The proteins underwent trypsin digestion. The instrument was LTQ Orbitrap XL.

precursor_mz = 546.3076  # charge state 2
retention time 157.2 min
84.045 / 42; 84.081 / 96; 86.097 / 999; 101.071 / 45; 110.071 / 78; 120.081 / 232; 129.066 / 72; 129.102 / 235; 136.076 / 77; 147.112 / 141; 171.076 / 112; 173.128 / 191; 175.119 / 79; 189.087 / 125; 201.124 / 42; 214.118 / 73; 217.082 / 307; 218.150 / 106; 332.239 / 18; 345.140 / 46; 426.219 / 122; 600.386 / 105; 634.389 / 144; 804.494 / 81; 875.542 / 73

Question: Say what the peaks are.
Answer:
y1 +K: 147.112
y2 +A: 218.150
y6: 634.389
y8 +GL: 804.494
b2 +TD: 217.082
b4 +AG: 345.140
y1-H2O: 129.102
y2-NH3: 201.124
a2: 189.087
int AG-CO: 101.071
int AG: 129.066
K-NH3 immonium: 84.081
L/I immonium: 86.097
F immonium: 120.081

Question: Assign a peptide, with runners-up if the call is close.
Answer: TDAGLGFLVAK - near certain

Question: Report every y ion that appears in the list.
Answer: y1, y2, y6 and y8.

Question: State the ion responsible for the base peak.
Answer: m/z 86.097 is L/I immonium: the immonium ion of leucine or isoleucine.

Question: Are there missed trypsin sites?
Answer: No site was missed.